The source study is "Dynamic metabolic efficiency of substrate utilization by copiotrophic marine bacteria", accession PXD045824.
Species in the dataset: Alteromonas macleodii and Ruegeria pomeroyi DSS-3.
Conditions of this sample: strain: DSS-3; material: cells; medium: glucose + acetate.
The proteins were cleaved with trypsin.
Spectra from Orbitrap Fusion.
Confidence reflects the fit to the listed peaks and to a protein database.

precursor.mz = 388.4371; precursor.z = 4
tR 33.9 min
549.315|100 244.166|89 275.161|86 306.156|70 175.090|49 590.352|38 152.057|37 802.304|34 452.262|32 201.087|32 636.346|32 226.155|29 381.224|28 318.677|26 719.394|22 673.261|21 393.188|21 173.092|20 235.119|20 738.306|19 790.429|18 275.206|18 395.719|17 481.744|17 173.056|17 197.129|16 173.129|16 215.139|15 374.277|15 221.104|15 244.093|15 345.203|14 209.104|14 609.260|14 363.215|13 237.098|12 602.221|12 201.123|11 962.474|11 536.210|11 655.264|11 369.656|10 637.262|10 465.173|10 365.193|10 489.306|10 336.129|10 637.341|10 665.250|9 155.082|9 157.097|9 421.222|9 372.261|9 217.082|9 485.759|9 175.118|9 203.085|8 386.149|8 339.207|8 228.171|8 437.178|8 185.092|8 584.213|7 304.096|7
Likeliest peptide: M[+15.9949]THSEAELSPAHPK 99%
Formula: C65H103N19O23S; Monoisotopic mass: 1549.7195 Da; Precursor error: -0.1 ppm; Bond coverage: 9 of 13; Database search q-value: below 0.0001; Neutral mass: 1549.719 Da; Residues the ladder does not order: M1-H3, S4-E5, P13-K14
Interpreted peaks:
244.166  y2
381.224  y3
452.262  y4
549.315  y5
275.161  y5(2+)
636.346  y6
318.677  y6(2+)
386.149  b3
602.221  b5
673.261  b6
802.304  b7
226.155  y2-H2O
363.215  y3-H2O
185.092  b2-CH4SO
584.213  b5-H2O
609.260  b6-CH4SO
738.306  b7-CH4SO
306.156  PAH internal
393.188  SPAH internal